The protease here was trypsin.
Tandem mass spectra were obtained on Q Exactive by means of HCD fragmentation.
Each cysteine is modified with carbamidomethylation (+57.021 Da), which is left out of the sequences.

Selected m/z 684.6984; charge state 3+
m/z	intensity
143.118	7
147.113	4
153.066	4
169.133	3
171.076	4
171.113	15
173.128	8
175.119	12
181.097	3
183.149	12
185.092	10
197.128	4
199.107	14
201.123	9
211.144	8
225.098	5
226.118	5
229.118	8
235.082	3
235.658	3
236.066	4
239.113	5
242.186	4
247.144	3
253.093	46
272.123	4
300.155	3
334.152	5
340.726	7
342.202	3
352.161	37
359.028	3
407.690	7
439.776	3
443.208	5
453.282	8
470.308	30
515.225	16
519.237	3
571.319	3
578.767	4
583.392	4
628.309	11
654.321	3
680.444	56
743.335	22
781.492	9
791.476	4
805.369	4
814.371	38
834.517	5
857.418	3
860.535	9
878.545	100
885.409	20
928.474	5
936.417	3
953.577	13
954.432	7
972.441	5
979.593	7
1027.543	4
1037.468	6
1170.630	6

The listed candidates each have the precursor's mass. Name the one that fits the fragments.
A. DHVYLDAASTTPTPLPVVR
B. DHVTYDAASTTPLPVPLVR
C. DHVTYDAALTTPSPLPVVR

Choose A, DHVYLDAASTTPTPLPVVR. The b and y ions that match come to 20 for A, 6 for B and 8 for C.

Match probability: 99%
Assignments: int PV-CO at 169.133; int TP-CO at 171.113; y1 at 175.119; int TP-H2O at 181.097; int PL-CO at 183.149; int PV at 197.128; int TP at 199.107; int LD-CO at 201.123; int PL at 211.144; a2 at 225.098; int LD at 229.118; b2-H2O at 235.082; y4 2+ at 235.658; b2 at 253.093; int LDA at 300.155; b3-H2O at 334.152; y6 2+ at 340.726; b3 at 352.161; b7 2+ at 407.690; y8 2+ at 439.776; b8 2+ at 443.208; y4-NH3 at 453.282; y4 at 470.308; b4 at 515.225; b11-H2O 2+ at 578.767; y5 at 583.392; b5 at 628.309; y6 at 680.444; b6 at 743.335; y7 at 781.492; b7 at 814.371; a8 at 857.418; y8-H2O at 860.535; y8 at 878.545; b8 at 885.409; b9-H2O at 954.432; b9 at 972.441; y9 at 979.593